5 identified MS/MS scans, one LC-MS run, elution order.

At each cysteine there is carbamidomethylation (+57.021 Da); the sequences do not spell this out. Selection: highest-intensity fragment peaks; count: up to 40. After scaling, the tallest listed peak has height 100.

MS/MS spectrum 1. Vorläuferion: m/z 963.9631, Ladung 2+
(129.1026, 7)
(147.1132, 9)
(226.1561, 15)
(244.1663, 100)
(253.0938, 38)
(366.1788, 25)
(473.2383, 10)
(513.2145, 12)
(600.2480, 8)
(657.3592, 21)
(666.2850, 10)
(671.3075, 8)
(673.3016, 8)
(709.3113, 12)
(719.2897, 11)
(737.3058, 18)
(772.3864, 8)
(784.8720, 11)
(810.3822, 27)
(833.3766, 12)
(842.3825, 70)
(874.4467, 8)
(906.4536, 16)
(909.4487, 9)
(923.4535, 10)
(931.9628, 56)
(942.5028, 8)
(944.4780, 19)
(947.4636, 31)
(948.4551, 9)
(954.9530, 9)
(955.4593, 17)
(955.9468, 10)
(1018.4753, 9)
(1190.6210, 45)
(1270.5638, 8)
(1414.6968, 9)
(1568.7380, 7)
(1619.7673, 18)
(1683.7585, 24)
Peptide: DHIM[Oxidation]SHPALHDALNDPK (99%)
Modified residues: oxidation on M4; Chemical formula: C82H127N25O27S; Calculated mass: 1925.9054 Da; Bonds covered: 14 of 16; Observed mass: 1925.912 Da
Fragment matches:
y1-H2O	129.1026
y1	147.1132
y2-H2O	226.1561
y2	244.1663
b2	253.0938
b3	366.1788
y4	473.2383
b4	513.2145
b5	600.2480
y6	657.3592
b12++	671.3075
a6	709.3113
b6-H2O	719.2897
b6	737.3058
y7	772.3864
b14++	784.8720
b15-H2O++	833.3766
b15++	842.3825
y16-CH4SO++	874.4467
y16++	906.4536
y8	909.4487
prec-CH4SO++	931.9628
prec-H2O++	954.9530
prec-NH3++	955.4593
b9	1018.4753
y11	1190.6210
b11	1270.5638
b14	1568.7380
b15-CH4SO	1619.7673
b15	1683.7585

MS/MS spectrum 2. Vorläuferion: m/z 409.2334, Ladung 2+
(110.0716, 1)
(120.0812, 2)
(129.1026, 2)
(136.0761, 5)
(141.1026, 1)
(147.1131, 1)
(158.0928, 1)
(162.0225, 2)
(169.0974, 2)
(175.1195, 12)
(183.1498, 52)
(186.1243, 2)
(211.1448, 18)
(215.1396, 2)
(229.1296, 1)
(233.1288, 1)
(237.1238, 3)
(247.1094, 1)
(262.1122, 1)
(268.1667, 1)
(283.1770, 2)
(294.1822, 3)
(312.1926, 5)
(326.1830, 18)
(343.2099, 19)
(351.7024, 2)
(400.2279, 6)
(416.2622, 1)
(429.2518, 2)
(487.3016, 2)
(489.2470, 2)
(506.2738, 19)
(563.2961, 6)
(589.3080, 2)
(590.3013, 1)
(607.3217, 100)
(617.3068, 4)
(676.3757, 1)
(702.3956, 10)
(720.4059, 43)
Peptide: PLTYPAR (99%)
Modified residues: none; Chemical formula: C38H60N10O10; Calculated mass: 816.4494 Da; Bonds covered: 5 of 6; Observed mass: 816.452 Da
Fragment matches:
imm(Y)	136.0761
int. PA-CO	141.1026
y1-NH3	158.0928
int. PA	169.0974
y1	175.1195
a2	183.1498
b2	211.1448
int. LT	215.1396
y2-NH3	229.1296
b3-H2O	294.1822
b3	312.1926
y3-NH3	326.1830
y3	343.2099
y6-H2O++	351.7024
prec-H2O++	400.2279
y4-NH3	489.2470
y4	506.2738
y5-H2O	589.3080
y5-NH3	590.3013
y5	607.3217
y6-H2O	702.3956
y6	720.4059

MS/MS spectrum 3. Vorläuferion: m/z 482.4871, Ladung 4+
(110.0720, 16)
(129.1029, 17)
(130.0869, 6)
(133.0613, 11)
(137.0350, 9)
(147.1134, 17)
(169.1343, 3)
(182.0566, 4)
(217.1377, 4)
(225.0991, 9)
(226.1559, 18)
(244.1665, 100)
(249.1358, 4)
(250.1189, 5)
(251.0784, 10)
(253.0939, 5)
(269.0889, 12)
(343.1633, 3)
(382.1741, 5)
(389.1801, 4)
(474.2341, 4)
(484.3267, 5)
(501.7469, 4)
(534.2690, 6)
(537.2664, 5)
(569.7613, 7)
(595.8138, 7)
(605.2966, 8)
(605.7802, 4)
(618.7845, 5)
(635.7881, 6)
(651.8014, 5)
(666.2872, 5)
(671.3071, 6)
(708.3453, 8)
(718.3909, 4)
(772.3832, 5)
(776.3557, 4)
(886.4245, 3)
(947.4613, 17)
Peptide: DHIM[Oxidation]SHPALHDALNDPK (85%) / other (15%)
Modified residues: oxidation on M4; Chemical formula: C82H127N25O27S; Calculated mass: 1925.9054 Da; Bonds covered: 7 of 16; Observed mass: 1925.919 Da
Fragment matches:
imm(H)	110.0720
y1-H2O	129.1029
y1-NH3	130.0869
y1	147.1134
a2	225.0991
y2-H2O	226.1559
y2	244.1665
b2	253.0939
int. LND	343.1633
int. PALHD	534.2690
y11++	595.8138
b11++	635.7881
b12++	671.3071
y7	772.3832
b14-NH3++	776.3557

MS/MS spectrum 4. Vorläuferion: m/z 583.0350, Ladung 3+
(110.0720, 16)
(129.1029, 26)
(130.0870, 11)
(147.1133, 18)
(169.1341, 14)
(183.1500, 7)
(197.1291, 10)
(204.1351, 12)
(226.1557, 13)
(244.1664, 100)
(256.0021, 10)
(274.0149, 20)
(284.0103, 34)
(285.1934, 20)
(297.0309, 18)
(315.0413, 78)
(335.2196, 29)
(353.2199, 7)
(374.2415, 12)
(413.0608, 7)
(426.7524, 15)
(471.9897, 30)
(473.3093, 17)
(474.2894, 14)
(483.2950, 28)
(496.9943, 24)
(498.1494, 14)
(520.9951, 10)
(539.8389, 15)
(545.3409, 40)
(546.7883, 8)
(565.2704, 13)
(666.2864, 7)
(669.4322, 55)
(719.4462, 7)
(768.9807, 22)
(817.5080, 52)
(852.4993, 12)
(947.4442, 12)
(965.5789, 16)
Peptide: IPVLREEKLPVVGIGK (99%)
Modified residues: none; Chemical formula: C81H143N21O21; Calculated mass: 1746.0767 Da; Bonds covered: 9 of 15; Observed mass: 1746.083 Da
Fragment matches:
y1-H2O	129.1029
y1-NH3	130.0870
y1	147.1133
a2	183.1500
y2	204.1351
y7++	335.2196
int. PVVG	353.2199
y4	374.2415
y5	473.3093
b8-H2O++	474.2894
b8++	483.2950
b9++	539.8389
y15+++	545.3409
y7	669.4322
y13++	719.4462
y14++	768.9807
y15++	817.5080
b8	965.5789

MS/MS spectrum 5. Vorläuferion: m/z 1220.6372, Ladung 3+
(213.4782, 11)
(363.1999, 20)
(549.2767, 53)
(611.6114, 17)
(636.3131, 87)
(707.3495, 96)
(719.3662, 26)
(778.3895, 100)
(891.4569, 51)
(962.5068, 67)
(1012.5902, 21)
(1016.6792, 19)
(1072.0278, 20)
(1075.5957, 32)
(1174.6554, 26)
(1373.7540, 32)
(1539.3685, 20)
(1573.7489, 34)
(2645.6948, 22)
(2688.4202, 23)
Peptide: EYLAEIMFESFNVPGLYIAVQAVLALAASWTSR (90%)
Modified residues: none; Chemical formula: C171H259N39O48S; Calculated mass: 3658.8745 Da; Bonds covered: 12 of 32; Observed mass: 3658.890 Da
Fragment matches:
y3	363.1999
y4	549.2767
y5	636.3131
y6	707.3495
b6	719.3662
y7	778.3895
y8	891.4569
y9	962.5068
y10	1075.5957
y11	1174.6554
y13	1373.7540
b13	1573.7489

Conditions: organism=Homo sapiens. The digestion used trypsin. MS2 fragmentation method: HCD.